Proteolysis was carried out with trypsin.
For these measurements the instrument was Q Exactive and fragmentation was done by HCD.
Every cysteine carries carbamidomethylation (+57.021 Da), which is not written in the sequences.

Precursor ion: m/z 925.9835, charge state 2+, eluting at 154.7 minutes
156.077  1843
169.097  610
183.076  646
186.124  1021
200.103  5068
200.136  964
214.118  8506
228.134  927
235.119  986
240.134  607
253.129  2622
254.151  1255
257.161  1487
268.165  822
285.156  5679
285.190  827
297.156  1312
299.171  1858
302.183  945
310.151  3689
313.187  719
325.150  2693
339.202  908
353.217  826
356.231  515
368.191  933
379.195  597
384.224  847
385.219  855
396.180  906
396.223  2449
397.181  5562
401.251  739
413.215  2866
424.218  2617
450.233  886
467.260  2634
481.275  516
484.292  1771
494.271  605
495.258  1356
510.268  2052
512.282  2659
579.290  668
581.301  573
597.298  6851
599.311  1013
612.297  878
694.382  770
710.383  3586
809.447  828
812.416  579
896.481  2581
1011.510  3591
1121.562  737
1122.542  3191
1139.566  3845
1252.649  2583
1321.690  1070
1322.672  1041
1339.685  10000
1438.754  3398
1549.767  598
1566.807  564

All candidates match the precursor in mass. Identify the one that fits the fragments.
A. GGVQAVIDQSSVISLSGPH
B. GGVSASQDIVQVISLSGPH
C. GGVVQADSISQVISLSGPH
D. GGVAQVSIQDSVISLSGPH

GGVAQVSIQDSVISLSGPH (D). Matches (b and y ions) = 14 for A, 9 for B, 12 for C and 20 for D.

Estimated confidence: almost certain, 99%
Peaks accounted for: y1 = 156.077; a3 = 186.124; AQ internal = 200.103; b3 = 214.118; QV internal = 228.134; y2-H2O = 235.119; y2 = 253.129; a4 = 257.161; b4 = 285.156; VAQ internal = 299.171; y3 = 310.151; a5 = 385.219; y4 = 397.181; b5 = 413.215; b6-H2O = 494.271; b6-NH3 = 495.258; y5 = 510.268; b6 = 512.282; y6-H2O = 579.290; b7-H2O = 581.301; y6 = 597.298; b7 = 599.311; b8-H2O = 694.382; y7 = 710.383; y8 = 809.447; y9 = 896.481; y10 = 1011.510; y11-H2O = 1121.562; y11-NH3 = 1122.542; y11 = 1139.566; y12 = 1252.649; y13-NH3 = 1322.672; y13 = 1339.685; y14 = 1438.754; y15-NH3 = 1549.767; y15 = 1566.807